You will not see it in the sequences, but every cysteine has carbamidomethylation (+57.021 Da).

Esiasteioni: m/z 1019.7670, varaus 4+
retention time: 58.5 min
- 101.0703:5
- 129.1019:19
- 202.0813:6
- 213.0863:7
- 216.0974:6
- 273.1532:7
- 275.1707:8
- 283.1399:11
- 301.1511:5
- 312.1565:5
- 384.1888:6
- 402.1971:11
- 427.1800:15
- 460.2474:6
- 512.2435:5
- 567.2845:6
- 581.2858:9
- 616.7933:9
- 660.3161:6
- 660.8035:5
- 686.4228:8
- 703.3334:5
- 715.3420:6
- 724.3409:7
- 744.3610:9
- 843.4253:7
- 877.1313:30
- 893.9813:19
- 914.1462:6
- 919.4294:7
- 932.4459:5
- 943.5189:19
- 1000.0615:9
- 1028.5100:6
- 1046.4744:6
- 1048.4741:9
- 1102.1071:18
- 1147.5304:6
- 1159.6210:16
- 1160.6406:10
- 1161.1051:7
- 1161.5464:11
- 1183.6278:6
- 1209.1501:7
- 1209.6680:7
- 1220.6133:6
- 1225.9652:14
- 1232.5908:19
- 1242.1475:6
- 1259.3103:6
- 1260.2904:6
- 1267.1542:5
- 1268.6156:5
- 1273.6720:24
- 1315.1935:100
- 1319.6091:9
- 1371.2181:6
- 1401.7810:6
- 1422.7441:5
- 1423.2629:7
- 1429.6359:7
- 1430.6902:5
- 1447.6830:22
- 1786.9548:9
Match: GGSVTGATCKELASQPDVDGFLVGGASLKPEFVDIINAKQ [very strong]
Modified residues: only the fixed ones
Calculated mass: 4075.0572 Da
Mass error: -4.5 ppm
Cleavages seen: 20 of 39
Protein match: Triosephosphate isomerase (TPI1, P60174)
Species: Homo sapiens
Labelled peaks: y25++ 1315.1935 | y25+++ 877.1313 | y11 1273.6720 | b15 1447.6830 | y18++ 943.5189 | b13 1232.5908 | y17++ 893.9813 | y21++ 1102.1071 | y22++ 1159.6210 | int. PDVD 427.1800 | b12 1161.5464 | b5 402.1971 | b4-H2O 283.1399 | y17 1786.9548 | y19++ 1000.0615 | b14 1319.6091 | b11 1048.4741 | b13++ 616.7933 | b12++ 581.2858 | y2 275.1707 | y6 686.4228 | a4 273.1532 | y23++ 1209.1501 | b15++ 724.3409 | b10 919.4294 | int. PD 213.0863 | y4 460.2474 | b14++ 660.3161 | y12 1401.7810 | int. SQ 216.0974 | b5-H2O 384.1888 | b3 202.0813 | b15-H2O++ 715.3420 | y36+++ 1259.3103 | int. PDV 312.1565 | b7-H2O 512.2435 | y27++ 1422.7441 | b4 301.1511 | imm. Q 101.0703

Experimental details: Origin (species): Homo sapiens. For these spectra the fragmentation method was HCD.